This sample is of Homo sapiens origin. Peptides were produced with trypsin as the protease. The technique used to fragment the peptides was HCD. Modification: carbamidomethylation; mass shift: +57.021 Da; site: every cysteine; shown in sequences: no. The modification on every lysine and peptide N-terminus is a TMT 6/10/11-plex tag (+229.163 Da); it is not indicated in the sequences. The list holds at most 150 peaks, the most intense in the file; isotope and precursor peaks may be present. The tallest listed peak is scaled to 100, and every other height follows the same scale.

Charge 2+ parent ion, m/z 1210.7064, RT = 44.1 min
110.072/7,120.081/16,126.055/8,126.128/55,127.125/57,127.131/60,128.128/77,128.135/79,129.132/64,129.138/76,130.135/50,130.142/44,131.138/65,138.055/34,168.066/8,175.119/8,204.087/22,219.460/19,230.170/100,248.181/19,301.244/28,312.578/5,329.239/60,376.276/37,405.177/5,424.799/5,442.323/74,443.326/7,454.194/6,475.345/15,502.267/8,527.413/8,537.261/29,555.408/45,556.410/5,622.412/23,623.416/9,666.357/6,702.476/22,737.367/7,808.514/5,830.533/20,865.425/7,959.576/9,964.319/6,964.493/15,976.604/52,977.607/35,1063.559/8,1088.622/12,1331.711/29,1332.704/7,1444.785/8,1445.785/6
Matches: {"VLIFQEENEIPASVFVK": "99%"}
Elemental formula: C108[13C]8H184N22[15N]2O31
Error: +8.8 ppm
Matched intensity: 85%
Cleavages seen: 13 of 16
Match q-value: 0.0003
Organism: Homo sapiens
Neutral mass: 2419.398 Da
Order not fixed by the main ion series: N8-E9, P11-A12, S13-V14
Marked peaks: whole tag = 230.170, reporter = 128.135, reporter = 128.128, reporter = 129.138, b2 = 442.323, reporter = 131.138, reporter = 129.132, b1 = 329.239, reporter = 127.131, reporter = 127.125, reporter = 126.128, y7 = 976.604, reporter = 130.135, b3 = 555.408, reporter = 130.142, y1 = 376.276, y7 13C = 977.607, b9 = 1331.711, a1 = 301.244, y3 = 622.412, b4 = 702.476, b5 = 830.533, imm F = 120.081, y2 = 475.345, b7 = 1088.622, b6 = 959.576, y3 13C = 623.416, int(PASVF) = 502.267, b10 = 1444.785, a3 = 527.413, b9 13C = 1332.704, b2 13C = 443.326, b10 13C = 1445.785, y5 = 808.514, int(FQE) = 405.177, b3 13C = 556.410